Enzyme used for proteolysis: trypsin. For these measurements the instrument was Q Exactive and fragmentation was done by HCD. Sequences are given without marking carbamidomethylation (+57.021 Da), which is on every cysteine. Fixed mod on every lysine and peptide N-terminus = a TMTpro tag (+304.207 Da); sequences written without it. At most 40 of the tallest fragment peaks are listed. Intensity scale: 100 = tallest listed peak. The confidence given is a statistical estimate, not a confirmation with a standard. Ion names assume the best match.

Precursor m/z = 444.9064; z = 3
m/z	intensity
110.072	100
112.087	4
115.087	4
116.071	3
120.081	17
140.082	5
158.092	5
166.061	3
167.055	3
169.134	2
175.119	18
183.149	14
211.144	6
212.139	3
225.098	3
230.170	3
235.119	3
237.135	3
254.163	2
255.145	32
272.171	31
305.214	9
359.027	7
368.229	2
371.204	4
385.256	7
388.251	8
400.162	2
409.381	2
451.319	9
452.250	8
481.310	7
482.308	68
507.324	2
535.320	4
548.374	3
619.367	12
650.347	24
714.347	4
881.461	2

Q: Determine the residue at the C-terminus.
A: It is arginine (R).

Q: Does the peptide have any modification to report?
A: Yes, this peptide has oxidation on M1.

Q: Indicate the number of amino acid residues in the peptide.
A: Number of residues: 8.

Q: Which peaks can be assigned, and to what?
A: 175.12 y1 | 272.17 y2 | 385.26 y3 | 482.31 y4 | 619.37 y5 | 881.46 y7 | 452.25 b1 | 714.35 b3 | 158.09 y1-NH3 | 254.16 y2-H2O | 255.15 y2-NH3 | 368.23 y3-NH3 | 535.32 b2-CH4SO | 650.35 b3-CH4SO | 183.15 int PI-CO | 211.14 int PI | 235.12 int HP | 400.16 int FDH | 110.07 Imm-H | 112.09 Imm-R-NH3 | 120.08 Imm-F | 305.21 tag ion

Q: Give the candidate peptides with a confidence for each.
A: M[Oxidation]FDHPIPR
Probability correct: 0.99
Other contenders: n/a

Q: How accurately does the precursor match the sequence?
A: The expected m/z is 444.9066, making the error -0.5 ppm.

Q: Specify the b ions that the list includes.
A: b1 and b3.

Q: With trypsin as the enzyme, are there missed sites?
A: Zero missed sites.